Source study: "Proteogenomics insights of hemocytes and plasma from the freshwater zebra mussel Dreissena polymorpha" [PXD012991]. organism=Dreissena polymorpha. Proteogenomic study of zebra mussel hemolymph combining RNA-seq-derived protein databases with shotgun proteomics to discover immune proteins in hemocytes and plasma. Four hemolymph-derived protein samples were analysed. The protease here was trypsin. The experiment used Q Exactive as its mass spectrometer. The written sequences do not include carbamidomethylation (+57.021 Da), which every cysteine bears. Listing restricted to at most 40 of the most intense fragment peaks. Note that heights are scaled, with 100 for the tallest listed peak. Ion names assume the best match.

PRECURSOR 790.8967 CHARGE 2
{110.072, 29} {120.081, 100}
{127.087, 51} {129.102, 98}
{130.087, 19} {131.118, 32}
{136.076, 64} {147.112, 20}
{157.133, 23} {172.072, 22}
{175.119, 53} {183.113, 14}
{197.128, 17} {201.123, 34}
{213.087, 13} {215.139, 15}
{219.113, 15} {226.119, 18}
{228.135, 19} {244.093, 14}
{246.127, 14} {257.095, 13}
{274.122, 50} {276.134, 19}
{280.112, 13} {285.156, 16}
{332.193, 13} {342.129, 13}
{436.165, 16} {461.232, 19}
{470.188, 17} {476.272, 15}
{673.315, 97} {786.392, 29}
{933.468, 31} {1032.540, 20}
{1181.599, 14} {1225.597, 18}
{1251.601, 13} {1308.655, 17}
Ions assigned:
y1+ 147.112
y3+ 332.193
y4+ 461.232
y6+ 673.315
y7+ 786.392
y8+ 933.468
y9+ 1032.540
b2+ 274.122
y1-H2O+ 129.102
y1-NH3+ 130.087
a2+ 246.127
PDE internal 342.129
CFQ internal 436.165
PDEQ internal 470.188
F immonium 120.081
First choice: LCFQVFLPDEQGK (very high, 99%)
PTMs: only the fixed ones | Formula: C72H109N17O21S | Calculated mass: 1579.7705 Da | Backbone bonds with an ion: 8 of 12 | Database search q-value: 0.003 | Protein: RHD domain-containing protein (DPMN_096311, A0A9D4L9H9) | Organism: Dreissena polymorpha